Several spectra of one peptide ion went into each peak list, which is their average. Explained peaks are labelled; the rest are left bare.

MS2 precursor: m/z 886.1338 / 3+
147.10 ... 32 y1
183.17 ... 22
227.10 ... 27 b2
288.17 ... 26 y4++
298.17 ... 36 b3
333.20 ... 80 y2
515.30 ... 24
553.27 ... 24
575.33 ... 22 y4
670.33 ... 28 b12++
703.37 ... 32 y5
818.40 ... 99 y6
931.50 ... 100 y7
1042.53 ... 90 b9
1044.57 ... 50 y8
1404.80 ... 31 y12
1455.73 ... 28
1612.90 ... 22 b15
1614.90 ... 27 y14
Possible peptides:
* IIASDNLWEPISSSVLLDQELWK, probability 0.99
Mods: none; Formula: C122H190N28O38; Monoisotopic mass: 2655.3796 Da; Bonds covered: 12 of 22; Residues whose order the peaks leave open: S4-E9, P10-I11, S13-V15, E20-L21

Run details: Species: Rattus norvegicus. The method of fragmentation was CID. Fragment masses are of low resolution, good to about 0.5 m/z.